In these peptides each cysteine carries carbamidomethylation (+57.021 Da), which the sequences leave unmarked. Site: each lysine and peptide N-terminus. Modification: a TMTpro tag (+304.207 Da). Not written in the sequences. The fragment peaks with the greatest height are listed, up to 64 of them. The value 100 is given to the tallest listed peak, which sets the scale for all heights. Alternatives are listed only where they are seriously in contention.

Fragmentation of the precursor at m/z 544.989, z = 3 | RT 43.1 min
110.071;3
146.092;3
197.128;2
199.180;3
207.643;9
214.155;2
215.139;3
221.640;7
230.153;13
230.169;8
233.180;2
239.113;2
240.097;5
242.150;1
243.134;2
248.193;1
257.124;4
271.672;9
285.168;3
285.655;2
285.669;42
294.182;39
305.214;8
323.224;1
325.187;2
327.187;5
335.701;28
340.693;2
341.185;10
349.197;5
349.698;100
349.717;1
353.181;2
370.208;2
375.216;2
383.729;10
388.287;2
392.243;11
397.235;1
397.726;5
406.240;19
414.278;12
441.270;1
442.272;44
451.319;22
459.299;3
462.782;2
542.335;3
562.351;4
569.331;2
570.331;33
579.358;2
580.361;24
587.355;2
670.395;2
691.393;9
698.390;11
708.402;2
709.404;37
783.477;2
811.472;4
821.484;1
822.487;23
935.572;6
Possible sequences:
1. HQQLLEEK	99%
Mods: only the fixed ones
Elemental formula: C60[13C]14H123N15[15N]4O21
Observed mass: 1631.945 Da
Residues the ladder does not order: none
Identified fragments: 110.071 = H immonium, 214.155 = internal-QL-28, 215.139 = internal-LE-28, 221.640 = b1^2, 242.150 = internal-QL, 243.134 = internal-LE, 257.124 = internal-QQ, 285.669 = b2^2, 305.214 = tag ion, 340.693 = b3-18^2, 341.185 = b3-17^2, 349.698 = b3^2, 370.208 = internal-QQL, 397.235 = b4-18^2, 397.726 = b4-17^2, 406.240 = b4^2, 414.278 = a1, 442.272 = b1, 451.319 = y1, 462.782 = b5^2, 542.335 = a2, 562.351 = y2-18, 570.331 = b2, 580.361 = y2, 670.395 = a3, 691.393 = y3-18, 698.390 = b3, 709.404 = y3, 783.477 = a4, 811.472 = b4, 822.487 = y4, 935.572 = y5

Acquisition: The sample analysed here came from Homo sapiens. enzyme=trypsin. The peptide ions were fragmented by HCD; the mass spectrometer was Orbitrap Exploris 480.